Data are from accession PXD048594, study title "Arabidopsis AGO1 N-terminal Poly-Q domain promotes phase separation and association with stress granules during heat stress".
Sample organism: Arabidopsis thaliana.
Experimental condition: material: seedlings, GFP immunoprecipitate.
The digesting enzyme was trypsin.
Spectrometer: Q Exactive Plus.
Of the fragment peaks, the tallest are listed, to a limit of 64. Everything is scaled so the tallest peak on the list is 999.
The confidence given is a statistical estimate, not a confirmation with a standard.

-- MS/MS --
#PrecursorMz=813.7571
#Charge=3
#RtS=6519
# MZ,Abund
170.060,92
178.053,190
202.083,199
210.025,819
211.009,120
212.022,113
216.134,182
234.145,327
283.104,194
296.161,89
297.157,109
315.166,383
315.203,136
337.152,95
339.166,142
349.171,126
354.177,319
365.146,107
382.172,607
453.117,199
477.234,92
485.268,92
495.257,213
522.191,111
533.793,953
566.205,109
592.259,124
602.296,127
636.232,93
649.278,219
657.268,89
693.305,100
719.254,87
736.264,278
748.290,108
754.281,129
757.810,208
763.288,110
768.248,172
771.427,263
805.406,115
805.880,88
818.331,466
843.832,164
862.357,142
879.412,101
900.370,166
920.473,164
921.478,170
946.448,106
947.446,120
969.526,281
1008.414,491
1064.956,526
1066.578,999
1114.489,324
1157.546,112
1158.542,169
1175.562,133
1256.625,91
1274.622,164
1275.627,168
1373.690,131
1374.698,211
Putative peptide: NSLLSADGDKSSVVPPTPIEVADK
Est. probability: 90%
Lower-ranked matches: -
Mods: none
Elemental formula: C105H175N27O39
Intensity explained: 32%
Bonds covered: 7 of 23
Neutral mass: 2438.249 Da
Order not shown by the fragments: N1-S2, L4-S12, P16-T17, P18-K24
Ion assignments: b2 202.08, internal PPT 296.16, b3-H2O 297.16, b3 315.17, y9(2+) 485.27, y10(2+) 533.79, y7 771.43, y9 969.53, y10 1066.58, b12-H2O 1157.55, b12 1175.56, b13-H2O 1256.63, b13 1274.62, b13+i 1275.63, b14 1373.69, b14+i 1374.70